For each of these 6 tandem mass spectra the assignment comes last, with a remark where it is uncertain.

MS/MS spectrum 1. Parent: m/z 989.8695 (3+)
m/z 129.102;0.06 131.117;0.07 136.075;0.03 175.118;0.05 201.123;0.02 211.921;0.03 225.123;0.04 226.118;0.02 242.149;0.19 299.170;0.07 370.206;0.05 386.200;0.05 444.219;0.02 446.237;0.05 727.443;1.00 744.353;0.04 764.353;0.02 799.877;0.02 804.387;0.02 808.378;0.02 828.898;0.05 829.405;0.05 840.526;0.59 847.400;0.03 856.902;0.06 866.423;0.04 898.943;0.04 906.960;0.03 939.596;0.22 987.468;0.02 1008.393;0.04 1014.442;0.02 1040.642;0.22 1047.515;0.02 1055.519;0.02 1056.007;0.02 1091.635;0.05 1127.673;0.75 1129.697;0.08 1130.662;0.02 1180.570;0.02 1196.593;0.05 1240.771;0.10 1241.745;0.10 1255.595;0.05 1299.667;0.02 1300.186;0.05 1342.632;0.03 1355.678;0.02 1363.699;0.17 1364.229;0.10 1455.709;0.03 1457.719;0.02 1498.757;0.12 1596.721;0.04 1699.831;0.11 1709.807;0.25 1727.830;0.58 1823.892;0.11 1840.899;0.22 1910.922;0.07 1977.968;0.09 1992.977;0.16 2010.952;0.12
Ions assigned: -
Ranking: not identified

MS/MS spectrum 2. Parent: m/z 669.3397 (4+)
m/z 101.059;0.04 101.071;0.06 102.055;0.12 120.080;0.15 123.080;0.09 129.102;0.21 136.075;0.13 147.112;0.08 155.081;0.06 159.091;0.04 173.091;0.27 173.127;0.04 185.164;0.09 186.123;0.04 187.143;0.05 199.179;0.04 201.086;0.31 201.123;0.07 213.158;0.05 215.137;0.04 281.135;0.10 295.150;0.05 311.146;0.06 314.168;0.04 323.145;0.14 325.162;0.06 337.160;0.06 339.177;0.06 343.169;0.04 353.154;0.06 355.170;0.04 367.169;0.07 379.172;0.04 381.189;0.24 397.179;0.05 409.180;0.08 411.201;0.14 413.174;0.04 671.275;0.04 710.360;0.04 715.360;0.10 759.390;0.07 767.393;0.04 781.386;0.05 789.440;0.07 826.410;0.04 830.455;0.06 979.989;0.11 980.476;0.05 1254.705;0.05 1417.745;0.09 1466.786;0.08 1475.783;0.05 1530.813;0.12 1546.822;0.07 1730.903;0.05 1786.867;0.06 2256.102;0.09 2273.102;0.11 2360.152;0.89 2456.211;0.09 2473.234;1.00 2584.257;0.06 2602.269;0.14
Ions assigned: 102.055 imm E | 129.102 y1-H2O | 147.112 y1 | 173.091 a2 | 173.127 LS-CO internal | 201.086 b2 | 201.123 LS internal | 314.168 b3 | 715.360 y18^3+ | 789.440 y7 | 1417.745 y12 | 1530.813 y13 | 1730.903 y15 | 2256.102 y19-NH3 | 2273.102 y19 | 2360.152 y20 | 2456.211 y21-NH3 | 2473.234 y21 | 2584.257 y22-H2O | 2602.269 y22
Ranking:
1. AELSEGK[+68.0262]C[+57.0215]AELEEELKTVTNNLK selected as M+1 - low
2. AELSEGKC[+57.0215]AELEEELK[+68.0262]TVTNNLK selected as M+1 - very low

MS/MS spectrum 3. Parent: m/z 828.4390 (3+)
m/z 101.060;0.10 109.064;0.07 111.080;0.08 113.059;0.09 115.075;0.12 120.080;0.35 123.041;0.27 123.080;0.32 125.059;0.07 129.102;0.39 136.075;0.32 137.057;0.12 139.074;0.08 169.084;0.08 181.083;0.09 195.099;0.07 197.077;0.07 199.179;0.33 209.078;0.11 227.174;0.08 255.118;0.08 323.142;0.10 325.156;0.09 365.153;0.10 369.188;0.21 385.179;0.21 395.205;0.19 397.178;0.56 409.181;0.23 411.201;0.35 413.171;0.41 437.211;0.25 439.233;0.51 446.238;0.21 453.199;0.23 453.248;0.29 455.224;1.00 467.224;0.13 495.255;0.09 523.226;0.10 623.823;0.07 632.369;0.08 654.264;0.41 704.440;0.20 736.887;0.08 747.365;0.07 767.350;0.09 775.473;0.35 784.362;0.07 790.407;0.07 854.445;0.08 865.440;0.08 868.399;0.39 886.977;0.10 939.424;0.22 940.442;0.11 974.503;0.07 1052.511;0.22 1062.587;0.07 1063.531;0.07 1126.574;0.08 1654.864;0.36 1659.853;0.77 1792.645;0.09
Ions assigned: 120.080 imm F | 523.226 y4 | 623.823 b12^2+ | 654.264 y5 | 767.350 y6 | 868.399 y7 | 939.424 y8 | 1052.511 y9
Ranking:
1. LAKTQGNVFATDAILATLMSC[+57.0215]TR selected as M+1 - fairly high
Modifications: carbamidomethylation on C21 | Formula: C106H180N30O34S2 | Explained intensity: 14% | Bond coverage: 7 of 22 | Residues the ladder does not order: L1-D12, A13-I14, S20-R23

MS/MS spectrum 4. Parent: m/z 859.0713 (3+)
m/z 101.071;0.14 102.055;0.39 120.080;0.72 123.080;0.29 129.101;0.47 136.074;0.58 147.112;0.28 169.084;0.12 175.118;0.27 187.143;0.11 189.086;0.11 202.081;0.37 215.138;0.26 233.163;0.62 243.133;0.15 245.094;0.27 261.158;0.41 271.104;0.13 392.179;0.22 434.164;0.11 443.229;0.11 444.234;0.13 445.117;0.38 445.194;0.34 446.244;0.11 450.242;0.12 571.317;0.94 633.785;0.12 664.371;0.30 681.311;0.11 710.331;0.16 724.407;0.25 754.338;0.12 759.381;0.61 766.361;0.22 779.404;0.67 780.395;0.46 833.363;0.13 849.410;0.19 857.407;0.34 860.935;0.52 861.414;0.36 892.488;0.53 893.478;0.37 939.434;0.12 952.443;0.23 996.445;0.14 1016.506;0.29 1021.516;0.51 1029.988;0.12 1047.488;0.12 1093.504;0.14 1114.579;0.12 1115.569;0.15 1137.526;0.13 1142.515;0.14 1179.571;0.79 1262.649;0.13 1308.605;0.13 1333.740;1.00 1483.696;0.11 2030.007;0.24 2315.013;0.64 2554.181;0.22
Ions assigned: 101.071 imm Q | 102.055 imm E | 120.080 imm F | 136.074 imm Y | 175.118 y1 | 233.163 a2 | 261.158 b2 | 450.242 y3 | 664.371 y5 | 710.331 y12-H2O^2+ | 779.404 y6 | 833.363 b14-H2O^2+ | 892.488 y7 | 952.443 b7 | 1021.516 y8 | 1093.504 y18^2+ | 1179.571 y10 | 2315.013 y19
Ranking:
1. LFEYRN[+0.9840]QGEEEGTEIDTLQFR - low
2. LFEYRNQ[+0.9840]GEEEGTEIDTLQFR - very low
3. LFEYRNQGEEEGTEIDTLQFR selected as M+1 - very low

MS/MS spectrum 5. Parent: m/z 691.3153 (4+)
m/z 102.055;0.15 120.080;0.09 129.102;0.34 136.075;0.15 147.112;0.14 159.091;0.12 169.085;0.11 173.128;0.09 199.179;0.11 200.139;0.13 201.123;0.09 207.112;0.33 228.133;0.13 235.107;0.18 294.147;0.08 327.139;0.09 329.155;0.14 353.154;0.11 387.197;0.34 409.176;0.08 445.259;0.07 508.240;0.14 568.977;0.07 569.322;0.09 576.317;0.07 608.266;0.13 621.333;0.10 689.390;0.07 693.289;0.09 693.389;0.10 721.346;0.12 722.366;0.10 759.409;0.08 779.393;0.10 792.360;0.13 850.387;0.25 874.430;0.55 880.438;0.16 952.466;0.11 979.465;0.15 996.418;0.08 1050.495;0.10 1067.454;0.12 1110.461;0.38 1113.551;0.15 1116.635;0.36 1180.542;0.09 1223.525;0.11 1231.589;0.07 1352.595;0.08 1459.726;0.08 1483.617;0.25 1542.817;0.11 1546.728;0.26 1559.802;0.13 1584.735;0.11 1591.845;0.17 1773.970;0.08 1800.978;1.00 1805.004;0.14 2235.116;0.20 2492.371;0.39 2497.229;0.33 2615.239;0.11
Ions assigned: 102.055 imm E | 129.102 y1-H2O | 147.112 y1 | 159.091 imm W | 294.147 y2 | 409.176 y3 | 508.240 y4 | 722.366 y6 | 779.393 y7 | 880.438 y8 | 1180.542 y11 | 1483.617 b12
Ranking:
1. AK[+68.0262]HTQESC[+57.0215]ETWGVNGETGTLVDM[+15.9949]K - very low

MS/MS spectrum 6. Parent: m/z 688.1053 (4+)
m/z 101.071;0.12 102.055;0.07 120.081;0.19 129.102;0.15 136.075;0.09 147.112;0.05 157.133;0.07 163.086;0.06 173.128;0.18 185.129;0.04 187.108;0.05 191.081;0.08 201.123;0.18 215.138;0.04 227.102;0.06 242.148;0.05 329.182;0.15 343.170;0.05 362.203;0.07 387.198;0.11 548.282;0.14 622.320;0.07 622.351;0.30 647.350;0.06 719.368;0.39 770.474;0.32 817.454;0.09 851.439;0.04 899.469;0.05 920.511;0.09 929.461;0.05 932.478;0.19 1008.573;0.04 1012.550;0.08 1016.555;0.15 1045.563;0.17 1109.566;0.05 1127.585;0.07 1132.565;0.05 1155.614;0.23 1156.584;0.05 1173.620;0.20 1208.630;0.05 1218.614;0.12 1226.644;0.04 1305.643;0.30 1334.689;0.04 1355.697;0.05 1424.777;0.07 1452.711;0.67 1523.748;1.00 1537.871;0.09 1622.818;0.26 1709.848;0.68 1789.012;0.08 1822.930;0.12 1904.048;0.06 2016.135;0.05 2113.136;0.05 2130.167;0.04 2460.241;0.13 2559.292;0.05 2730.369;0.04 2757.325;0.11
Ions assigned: 101.071 imm Q | 120.081 imm F | 163.086 a1 | 173.128 LS-CO internal | 187.108 SV internal | 191.081 b1 | 201.123 LS internal | 242.148 QI internal | 1016.555 y9 | 1109.566 b10-H2O | 1127.585 b10 | 1208.630 b11-H2O | 1218.614 y11 | 1226.644 b11 | 1305.643 y12 | 1452.711 y13 | 1523.748 y14 | 1622.818 y15 | 1709.848 y16 | 1822.930 y17 | 2460.241 y23 | 2559.292 y24
Ranking:
1. [+43.0058]-FVGHTKDVLSVAFSSDNRQIVSGSR - low

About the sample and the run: Species in the dataset: Homo sapiens and Mus musculus. Polysome or detergent-resistant aggregate proteins precipitated with methanol-chloroform, reduced, alkylated and trypsin digested in urea. Peptides were separated by nanoLC on a C18 EASY-Spray column and analysed by data-dependent MS/MS on a Q Exactive Plus or Orbitrap Elite. Peptides were produced with trypsin as the protease. The peak lists were processed by MaxQuant, which moves fragments of known charge to their 1+ m/z.